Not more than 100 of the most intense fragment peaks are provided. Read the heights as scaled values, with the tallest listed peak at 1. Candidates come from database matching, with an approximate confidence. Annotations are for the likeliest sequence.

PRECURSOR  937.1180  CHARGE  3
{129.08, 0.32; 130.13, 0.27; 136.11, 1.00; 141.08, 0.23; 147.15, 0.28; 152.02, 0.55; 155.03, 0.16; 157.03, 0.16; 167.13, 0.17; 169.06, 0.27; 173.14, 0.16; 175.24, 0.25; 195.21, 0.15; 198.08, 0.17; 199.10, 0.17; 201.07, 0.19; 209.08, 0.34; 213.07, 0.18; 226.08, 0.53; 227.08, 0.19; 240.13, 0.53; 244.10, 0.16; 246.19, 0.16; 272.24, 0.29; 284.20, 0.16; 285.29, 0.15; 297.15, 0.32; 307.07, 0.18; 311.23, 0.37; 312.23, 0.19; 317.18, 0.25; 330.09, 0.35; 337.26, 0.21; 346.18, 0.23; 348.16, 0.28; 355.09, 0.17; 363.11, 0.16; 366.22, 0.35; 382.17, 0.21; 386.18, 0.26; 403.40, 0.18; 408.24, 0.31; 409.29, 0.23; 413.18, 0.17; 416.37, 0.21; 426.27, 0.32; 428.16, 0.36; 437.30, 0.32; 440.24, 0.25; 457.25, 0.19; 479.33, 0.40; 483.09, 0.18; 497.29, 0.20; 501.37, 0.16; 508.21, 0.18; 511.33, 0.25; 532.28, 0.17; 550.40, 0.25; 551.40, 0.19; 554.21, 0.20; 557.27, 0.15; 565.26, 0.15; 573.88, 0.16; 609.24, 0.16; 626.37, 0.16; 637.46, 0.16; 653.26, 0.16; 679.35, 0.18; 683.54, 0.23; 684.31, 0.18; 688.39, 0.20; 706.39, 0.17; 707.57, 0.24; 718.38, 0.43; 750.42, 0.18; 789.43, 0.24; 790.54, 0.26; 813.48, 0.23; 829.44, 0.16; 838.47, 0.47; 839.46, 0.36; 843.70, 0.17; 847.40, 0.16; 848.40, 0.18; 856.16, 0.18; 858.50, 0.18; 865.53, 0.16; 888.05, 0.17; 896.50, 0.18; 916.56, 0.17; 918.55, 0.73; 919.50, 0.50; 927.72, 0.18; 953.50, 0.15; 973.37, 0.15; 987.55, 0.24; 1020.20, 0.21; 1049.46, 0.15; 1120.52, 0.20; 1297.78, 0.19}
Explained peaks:
y1 +K: 147.15
y2 +V: 246.19
y3 +A: 317.18
y4 +V: 416.37
y8: 847.40
b2 +AP: 169.06
b3 +A: 240.13
b4 +P: 337.26
b5 +A: 408.24
b6 +A: 479.33
b9 +PAA: 718.38
b10 +A: 789.43
b11 +E: 918.55
y1-H2O: 129.08
y8-H2O: 829.44
y9-H3PO4: 916.56
y14-H3PO4: 1297.78
a2: 141.08
y10-H3PO4 or a12: 987.55
b11+i: 919.50
Candidate sequences:
- APAPAAPAAAEPQAEAPAAAAS[+79.9663]SEQSVAVK (prob. 35%)
- APAPAAPAAAEPQAEAPAAAASSEQS[+79.9663]VAVK (prob. 35%)
- APAPAAPAAAEPQAEAPAAAASS[+79.9663]EQSVAVK (prob. 30%)
The fragments leave the site open.
Protein: Brain acid soluble protein 1 (Basp1, Q91XV3)
Measured neutral mass: 2808.332 Da

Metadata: Source organism: Mus musculus. Instrument: Orbitrap Fusion Lumos. Fragment masses are of low resolution, good to about 0.5 m/z.